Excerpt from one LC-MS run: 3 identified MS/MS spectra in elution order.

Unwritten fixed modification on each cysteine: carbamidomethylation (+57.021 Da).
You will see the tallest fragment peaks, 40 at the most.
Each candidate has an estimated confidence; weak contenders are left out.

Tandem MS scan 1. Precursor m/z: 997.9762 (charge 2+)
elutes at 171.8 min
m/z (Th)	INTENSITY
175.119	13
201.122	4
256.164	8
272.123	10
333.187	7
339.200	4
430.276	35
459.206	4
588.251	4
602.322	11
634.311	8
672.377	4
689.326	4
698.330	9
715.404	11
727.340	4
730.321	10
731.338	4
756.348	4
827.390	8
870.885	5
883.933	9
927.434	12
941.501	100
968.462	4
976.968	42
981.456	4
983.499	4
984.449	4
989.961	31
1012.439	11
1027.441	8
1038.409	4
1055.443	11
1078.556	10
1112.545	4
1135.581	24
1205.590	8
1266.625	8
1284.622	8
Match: [+42.0106]-VLTEDEMGHPEIGDAIAR (0.99)
Elemental formula: C84H135N23O31S
Mass error: -1.8 ppm
Species: Homo sapiens
Interpreted peaks: y9 941.501 | y4 430.276 | y11 1135.581 | y1 175.119 | y17^2+ 927.434 | y6 602.322 | y7 715.404 | y10 1078.556 | y13^2+ 698.330 | int(AIA) 256.164 | y12 1266.625 | y16^2+ 870.885 | int(LTED) 459.206 | y13-H2O^2+ 689.326

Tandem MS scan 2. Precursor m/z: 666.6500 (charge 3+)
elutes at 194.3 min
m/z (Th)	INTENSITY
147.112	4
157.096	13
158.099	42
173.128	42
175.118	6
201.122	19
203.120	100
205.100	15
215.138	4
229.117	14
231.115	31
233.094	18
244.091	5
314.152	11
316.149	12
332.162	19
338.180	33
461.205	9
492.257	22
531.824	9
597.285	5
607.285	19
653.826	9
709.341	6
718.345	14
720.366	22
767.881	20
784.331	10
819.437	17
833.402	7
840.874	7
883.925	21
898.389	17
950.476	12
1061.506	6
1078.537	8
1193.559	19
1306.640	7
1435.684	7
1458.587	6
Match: MVTMVEIDQMVIDGCKK with an M+1 precursor (0.90)
Elemental formula: C83H145N21O27S4
Species: Homo sapiens
Interpreted peaks: a2 203.120 | int(VT-CO) 173.128 | b2 231.115 | y6 720.366 | y4 492.257 | y15^2+ 883.925 | y13^2+ 767.881 | y5 607.285 | int(VT) 201.122 | b3 332.162 | y10 1193.559 | int(TM) 233.094 | y7 819.437 | int(TM-CO) 205.100 | y12^2+ 718.345 | int(VE) 229.117 | y8 950.476 | b3-H2O 314.152 | int(TMVE) 461.205 | y11^2+ 653.826 | y9 1078.537 | y14^2+ 833.402 | y11 1306.640 | y12 1435.684 | y12-H2O^2+ 709.341 | y9-NH3 1061.506 | y10^2+ 597.285 | int(DQ) 244.091 | y1 147.112

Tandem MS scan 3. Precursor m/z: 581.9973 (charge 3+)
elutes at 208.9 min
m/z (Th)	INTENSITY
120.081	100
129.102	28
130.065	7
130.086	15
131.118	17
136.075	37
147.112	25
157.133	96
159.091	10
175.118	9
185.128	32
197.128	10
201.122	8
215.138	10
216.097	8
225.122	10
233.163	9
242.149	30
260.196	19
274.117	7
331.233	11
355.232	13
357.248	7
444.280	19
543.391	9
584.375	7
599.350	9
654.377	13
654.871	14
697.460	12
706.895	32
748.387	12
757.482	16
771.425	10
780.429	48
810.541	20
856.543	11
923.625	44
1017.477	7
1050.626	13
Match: ALFSQFGHVVDIVALK (0.99)
Elemental formula: C83H130N20O21
Mass error: -1.1 ppm
Species: Homo sapiens
Interpreted peaks: F immonium 120.081 | a2 157.133 | y14^2+ 780.429 | b2 185.128 | y13^2+ 706.895 | y1-H2O 129.102 | y1 147.112 | y2 260.196 | y7 757.482 | y1-NH3 130.086 | y12-NH3^2+ 654.871 | y10 1050.626 | y12-H2O^2+ 654.377 | y3 331.233 | y8 856.543 | y14-H2O^2+ 771.425 | y11^2+ 599.350 | int(SQ) 216.097

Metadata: Source species: Homo sapiens. Recorded for this sample: material: glioblastoma cell line cells. Method used for fragmentation: HCD.